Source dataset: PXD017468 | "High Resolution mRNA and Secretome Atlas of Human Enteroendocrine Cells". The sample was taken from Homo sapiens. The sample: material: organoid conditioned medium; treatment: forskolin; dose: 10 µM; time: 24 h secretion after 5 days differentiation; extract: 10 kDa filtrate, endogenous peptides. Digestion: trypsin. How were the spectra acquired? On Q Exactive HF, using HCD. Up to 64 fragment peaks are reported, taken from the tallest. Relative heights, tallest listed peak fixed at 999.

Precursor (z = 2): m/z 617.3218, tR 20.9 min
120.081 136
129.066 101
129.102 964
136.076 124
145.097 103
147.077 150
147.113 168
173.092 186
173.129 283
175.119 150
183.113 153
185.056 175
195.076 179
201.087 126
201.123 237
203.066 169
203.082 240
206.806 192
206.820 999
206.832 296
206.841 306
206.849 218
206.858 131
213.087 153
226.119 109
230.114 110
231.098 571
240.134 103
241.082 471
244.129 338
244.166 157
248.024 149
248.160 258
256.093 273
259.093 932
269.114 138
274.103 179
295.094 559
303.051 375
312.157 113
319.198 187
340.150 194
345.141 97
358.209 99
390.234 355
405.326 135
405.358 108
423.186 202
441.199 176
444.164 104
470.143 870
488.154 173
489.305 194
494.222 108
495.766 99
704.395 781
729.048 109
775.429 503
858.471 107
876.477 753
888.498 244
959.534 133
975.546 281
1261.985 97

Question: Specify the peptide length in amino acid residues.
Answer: Length: 12 residues.

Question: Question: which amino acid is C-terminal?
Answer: Lysine (K).

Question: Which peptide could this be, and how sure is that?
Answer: {"EEVTASQVAATK": "secure"}

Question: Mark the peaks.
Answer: 129.102 is y1-H2O, 147.113 is y1, 226.119 is int AAT-H2O, 231.098 is a2, 241.082 is b2-H2O, 244.129 is int AAT, 248.160 is y2, 259.093 is b2, 319.198 is y3, 340.150 is b3-H2O, 390.234 is y4, 441.199 is b4-H2O, 489.305 is y5, 704.395 is y7, 775.429 is y8, 858.471 is y9-H2O, 876.477 is y9, 975.546 is y10

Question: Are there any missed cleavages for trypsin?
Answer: Count: 0.

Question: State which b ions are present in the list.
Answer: b2.

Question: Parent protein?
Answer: Plectin (PLEC, Q15149), residues 2750 to 2761.

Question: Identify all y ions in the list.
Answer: y1, y2, y3, y4, y5, y7, y8, y9 and y10.